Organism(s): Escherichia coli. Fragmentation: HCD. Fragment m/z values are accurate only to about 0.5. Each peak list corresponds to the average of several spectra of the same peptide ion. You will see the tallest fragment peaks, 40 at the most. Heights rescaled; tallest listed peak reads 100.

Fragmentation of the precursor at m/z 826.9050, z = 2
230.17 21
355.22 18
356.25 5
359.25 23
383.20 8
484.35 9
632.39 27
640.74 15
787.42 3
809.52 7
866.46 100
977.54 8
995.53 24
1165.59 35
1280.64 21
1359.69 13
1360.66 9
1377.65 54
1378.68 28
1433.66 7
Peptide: QFPN[Deamidated]GIEPHGTDALR, probability 99%
Modified residues: deamidation on N4; Elemental formula: C72H109N21O24; Intensity explained: 85%; Protein: Valine--tRNA ligase (valS, P07118); Species: Escherichia coli; Order not fixed by the main ion series: Q1-F2, G5-I6, P8-H9, G10-D12, A13-R15
Ions assigned:
- 866.46: y8
- 1377.65: y13
- 1165.59: y11
- 1378.68: y13+i
- 632.39: y6
- 995.53: y9
- 359.25: y3
- 1280.64: y12
- 355.22: b3-H2O
- 640.74: y12^2
- 1359.69: y13-H2O
- 977.54: y9-H2O
- 787.42: b7